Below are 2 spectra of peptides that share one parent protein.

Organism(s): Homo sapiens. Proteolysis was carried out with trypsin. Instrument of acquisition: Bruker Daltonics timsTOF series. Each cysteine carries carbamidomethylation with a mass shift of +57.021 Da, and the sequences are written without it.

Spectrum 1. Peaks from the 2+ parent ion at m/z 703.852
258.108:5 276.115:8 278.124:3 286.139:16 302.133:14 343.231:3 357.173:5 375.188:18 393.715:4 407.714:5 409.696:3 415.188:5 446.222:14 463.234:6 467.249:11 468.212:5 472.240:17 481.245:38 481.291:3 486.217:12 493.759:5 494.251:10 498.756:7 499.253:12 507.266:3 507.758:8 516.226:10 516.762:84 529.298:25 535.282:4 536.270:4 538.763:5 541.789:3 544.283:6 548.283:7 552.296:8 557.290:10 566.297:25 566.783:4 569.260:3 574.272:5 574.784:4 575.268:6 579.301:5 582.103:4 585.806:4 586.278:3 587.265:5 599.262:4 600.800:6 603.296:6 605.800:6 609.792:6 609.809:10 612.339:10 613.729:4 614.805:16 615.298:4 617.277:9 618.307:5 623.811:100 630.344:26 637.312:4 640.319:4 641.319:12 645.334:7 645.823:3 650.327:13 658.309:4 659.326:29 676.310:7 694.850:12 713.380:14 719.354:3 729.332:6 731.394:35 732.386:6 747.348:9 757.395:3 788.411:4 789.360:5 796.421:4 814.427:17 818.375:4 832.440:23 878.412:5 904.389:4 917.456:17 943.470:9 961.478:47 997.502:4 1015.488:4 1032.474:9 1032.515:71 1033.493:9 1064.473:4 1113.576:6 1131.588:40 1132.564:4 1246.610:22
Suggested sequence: TLKGETTTEAVDAA
Confidence: 0.99
Runners-up: none close
Matched peaks:
y(3)	276.12
y(4)	375.19
y(5)	446.22
y(6)	575.27
y(7)	676.31
y(9)	878.41
y(11)	1064.47
b(3)	343.23
b(5)	529.30
b(6)	630.34
b(7)	731.39
b(8)	832.44
b(9)	961.48
b(9) 2+	481.25
b(10)	1032.52
b(10) 2+	516.76
b(11)	1131.59
b(11) 2+	566.30
b(12)	1246.61
b(12) 2+	623.81
b(13) 2+	659.33
y(3)-H2O	258.11
y(4)-H2O	357.17
y(7)-H2O	658.31
b(6)-H2O	612.34
b(7)-H2O	713.38
b(8)-H2O	814.43
b(8)-H2O 2+	407.71
b(9)-H2O	943.47
b(9)-H2O 2+	472.24
b(10)-NH3	1015.49
b(10)-H2O 2+	507.76
b(11)-H2O	1113.58
b(11)-H2O 2+	557.29
b(12)-H2O 2+	614.81
b(12)-NH3 2+	615.30
b(13)-H2O 2+	650.33
parent-H2O 2+	694.85
int(AVD)	286.14
int(TEA)	302.13

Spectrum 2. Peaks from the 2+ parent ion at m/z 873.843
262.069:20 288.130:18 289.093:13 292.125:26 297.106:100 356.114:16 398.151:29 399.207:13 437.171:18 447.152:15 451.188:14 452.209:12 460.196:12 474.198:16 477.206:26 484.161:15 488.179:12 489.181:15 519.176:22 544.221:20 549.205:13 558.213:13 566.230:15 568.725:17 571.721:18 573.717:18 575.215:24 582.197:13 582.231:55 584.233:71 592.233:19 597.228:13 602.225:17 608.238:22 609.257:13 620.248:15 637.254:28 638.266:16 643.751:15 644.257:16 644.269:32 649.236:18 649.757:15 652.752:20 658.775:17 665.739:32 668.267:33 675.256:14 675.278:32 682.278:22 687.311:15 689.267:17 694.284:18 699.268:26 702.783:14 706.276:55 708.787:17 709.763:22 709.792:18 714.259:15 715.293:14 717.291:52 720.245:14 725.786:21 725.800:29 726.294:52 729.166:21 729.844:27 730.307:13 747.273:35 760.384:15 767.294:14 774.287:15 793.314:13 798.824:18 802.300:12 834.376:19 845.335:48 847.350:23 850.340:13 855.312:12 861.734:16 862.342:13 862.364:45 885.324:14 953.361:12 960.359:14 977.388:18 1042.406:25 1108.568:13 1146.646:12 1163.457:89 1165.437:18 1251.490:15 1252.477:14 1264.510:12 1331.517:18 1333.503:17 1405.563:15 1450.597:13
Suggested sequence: QYANDNGVDGEWTYD
Confidence: 0.99
Runners-up: none close
Matched peaks:
y(2)	297.11
y(3)	398.15
y(4)	584.23
y(7)	885.32
b(2)	292.13
b(4)	477.21
b(5)	592.23
b(6)	706.28
b(8)	862.36
b(9)	977.39
b(11)	1163.46
b(13)	1450.60
y(4)-H2O	566.23
y(11)-H2O	1252.48
b(5)-NH3	575.22
b(8)-NH3	845.34
b(9)-NH3	960.36
b(12)-H2O	1331.52
int(GEWT)	474.20
int(DGEW)	488.18

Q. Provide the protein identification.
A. Immunoglobulin G-binding protein G (spg, P06654, Streptococcus sp.).

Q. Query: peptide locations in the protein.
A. TLKGETTTEAVDAA (237-250), QYANDNGVDGEWTYD (258-272).

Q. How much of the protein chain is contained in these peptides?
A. 29/448 residues (6%).